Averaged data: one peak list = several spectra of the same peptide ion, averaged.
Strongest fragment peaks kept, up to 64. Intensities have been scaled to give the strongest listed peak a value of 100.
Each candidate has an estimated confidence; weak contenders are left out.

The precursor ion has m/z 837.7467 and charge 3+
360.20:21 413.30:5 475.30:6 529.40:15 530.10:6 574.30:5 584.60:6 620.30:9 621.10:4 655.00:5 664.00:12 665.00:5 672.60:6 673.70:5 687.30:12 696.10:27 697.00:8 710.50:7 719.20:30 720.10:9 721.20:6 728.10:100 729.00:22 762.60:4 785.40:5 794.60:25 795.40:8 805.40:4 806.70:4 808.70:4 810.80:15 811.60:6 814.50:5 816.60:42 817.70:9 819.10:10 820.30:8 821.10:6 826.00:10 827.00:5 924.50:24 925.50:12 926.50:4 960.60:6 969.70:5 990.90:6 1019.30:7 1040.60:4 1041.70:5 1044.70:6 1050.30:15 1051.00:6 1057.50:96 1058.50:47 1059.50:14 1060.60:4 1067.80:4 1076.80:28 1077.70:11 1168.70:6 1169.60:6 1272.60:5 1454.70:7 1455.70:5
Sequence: RKQPPTSEPM(+15.99)ASQPEGSLVDGQR
P(correct): 99%
Modified residues: oxidation on M10
Formula: C103H171N33O38S
Monoisotopic mass: 2510.2183 Da
Bond coverage: 10 of 22
Protein: Spectrin beta chain, non-erythrocytic 2 (Sptbn2, Q9QWN8)
Position in protein: 2095-2117
Species: Rattus norvegicus
Stretches of unproven order: R1-Q3, P4-E8, P9-M10, P14-S17, G21-R23
Peak labels:
360.20  y3
413.30  b3
475.30  y4
529.40  y10 2+
574.30  y5
620.30  b11 2+
664.00  b12 2+
672.60  y13 2+
687.30  y6
719.20  b13-H2O 2+ or b13-NH3 2+
728.10  b13 2+
794.60  y15 2+
924.50  b8
925.50  b8 isotope
969.70  b18 2+
1050.30  y20 2+
1057.50  y10
1058.50  y10 isotope
1076.80  b20 2+
1168.70  b10
1272.60  y12
1454.70  b13
1455.70  b13 isotope

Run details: Sample species: Rattus norvegicus. Tandem mass spectra were obtained by CID. MS2 resolution: low (0.5 m/z tolerance).